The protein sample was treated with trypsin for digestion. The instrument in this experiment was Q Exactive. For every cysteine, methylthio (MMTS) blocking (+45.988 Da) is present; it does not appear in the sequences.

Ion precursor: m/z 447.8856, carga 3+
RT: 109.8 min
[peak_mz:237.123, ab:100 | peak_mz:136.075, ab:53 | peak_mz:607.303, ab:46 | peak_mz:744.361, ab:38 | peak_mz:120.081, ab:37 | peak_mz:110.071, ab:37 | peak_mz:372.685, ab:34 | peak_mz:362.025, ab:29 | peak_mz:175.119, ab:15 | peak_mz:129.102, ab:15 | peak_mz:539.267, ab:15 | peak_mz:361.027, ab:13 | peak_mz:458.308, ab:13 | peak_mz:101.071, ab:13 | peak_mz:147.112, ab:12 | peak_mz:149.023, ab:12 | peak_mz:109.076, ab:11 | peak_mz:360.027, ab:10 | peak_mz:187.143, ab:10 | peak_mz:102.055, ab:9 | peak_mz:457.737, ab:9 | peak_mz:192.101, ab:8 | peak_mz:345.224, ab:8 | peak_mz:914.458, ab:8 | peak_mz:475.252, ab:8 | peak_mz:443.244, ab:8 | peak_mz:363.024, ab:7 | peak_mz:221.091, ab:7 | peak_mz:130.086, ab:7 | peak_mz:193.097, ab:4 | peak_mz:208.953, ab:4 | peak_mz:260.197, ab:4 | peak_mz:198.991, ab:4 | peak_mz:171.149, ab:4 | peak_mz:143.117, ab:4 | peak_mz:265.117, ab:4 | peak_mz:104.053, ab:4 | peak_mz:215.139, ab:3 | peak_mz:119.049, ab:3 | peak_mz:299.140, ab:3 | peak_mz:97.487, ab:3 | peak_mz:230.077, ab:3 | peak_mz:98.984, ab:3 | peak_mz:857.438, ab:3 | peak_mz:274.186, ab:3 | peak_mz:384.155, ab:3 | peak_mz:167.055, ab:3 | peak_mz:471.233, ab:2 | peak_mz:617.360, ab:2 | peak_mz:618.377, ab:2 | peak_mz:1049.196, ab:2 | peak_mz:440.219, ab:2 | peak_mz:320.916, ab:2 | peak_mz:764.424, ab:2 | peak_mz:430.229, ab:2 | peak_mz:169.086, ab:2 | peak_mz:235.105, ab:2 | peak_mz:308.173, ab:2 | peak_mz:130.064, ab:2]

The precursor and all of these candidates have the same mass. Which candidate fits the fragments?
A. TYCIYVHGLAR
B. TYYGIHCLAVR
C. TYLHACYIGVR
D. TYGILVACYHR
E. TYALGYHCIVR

Choose B, TYYGIHCLAVR. b and y ion matches: 3 for A, 12 for B, 4 for C, 3 for D and 4 for E.

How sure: confident
Peak annotations:
m/z 110.071: immonium H
m/z 136.075: immonium Y
m/z 175.119: y1
m/z 193.097: int(YG-28)
m/z 221.091: int(YG)
m/z 237.123: a2
m/z 265.117: b2
m/z 274.186: y2
m/z 308.173: int(GIH)
m/z 345.224: y3
m/z 372.685: y6(2+)
m/z 384.155: int(YYG)
m/z 457.737: y8(2+)
m/z 458.308: y4
m/z 471.233: int(YGIH)
m/z 539.267: y9(2+)
m/z 607.303: y5
m/z 744.361: y6
m/z 857.438: y7
m/z 914.458: y8